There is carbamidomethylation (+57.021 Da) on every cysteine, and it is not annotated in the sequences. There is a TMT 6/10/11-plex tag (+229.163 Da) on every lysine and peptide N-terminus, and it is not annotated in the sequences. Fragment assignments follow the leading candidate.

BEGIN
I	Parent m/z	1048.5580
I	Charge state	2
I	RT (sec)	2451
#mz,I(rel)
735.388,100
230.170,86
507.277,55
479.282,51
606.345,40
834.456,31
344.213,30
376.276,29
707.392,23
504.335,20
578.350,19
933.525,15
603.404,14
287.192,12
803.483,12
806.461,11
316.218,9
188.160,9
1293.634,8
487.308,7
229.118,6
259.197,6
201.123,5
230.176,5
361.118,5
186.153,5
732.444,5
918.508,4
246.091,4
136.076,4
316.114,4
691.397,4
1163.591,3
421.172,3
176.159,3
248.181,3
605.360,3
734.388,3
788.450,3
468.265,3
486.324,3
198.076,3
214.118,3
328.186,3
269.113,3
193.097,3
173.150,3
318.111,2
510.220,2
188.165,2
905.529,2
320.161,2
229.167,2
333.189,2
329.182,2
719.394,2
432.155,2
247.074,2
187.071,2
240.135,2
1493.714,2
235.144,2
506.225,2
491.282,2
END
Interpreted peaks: 376.276 y(1)+; 504.335 y(2)+; 603.404 y(3)+; 732.444 y(4)+; 803.483 y(5)+; 918.508 y(6)+; 1163.591 y(8)+; 287.192 b(1)+; 344.213 b(2)+; 507.277 b(3)+; 606.345 b(4)+; 735.388 b(5)+; 834.456 b(6)+; 933.525 b(7)+; 1293.634 b(10)+; 1493.714 b(12)+; 486.324 y(2)-H2O+; 487.308 y(2)-NH3+; 259.197 a(1)+; 316.218 a(2)+; 479.282 a(3)+; 578.350 a(4)+; 707.392 a(5)+; 806.461 a(6)+; 905.529 a(7)+; 187.071 int(DA); 201.123 int(VE-CO); 214.118 int(VN); 229.118 int(VE); 246.091 int(NM); 247.074 int(MD); 316.114 int(DAE); 318.111 int(MDA); 320.161 int(GYV); 328.186 int(VEV); 361.118 int(NMD); 432.155 int(NMDA); 136.076 imm(Y); 230.170 tag ion
Putative peptide: GGYVEVVNMDAEVQK
Est. probability: 99%
Alternatives: none in contention
Mods: only the fixed ones
Calculated mass: 2095.1025 Da
Precursor error: -0.5 ppm
Bonds covered: 13 of 14
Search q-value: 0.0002
Protein match: Alanine aminotransferase 1 (Gpt, P25409)
Location: 324-338
Protein's organism: Rattus norvegicus
Observed mass: 2095.101 Da
Order taken from the database: N8-M9

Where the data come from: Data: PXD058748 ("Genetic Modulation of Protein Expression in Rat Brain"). Sample origin: Rattus norvegicus. The sample: material: whole brain. The peptides result from digestion with trypsin. Mass spectrometer Orbitrap Fusion, fragmentation HCD.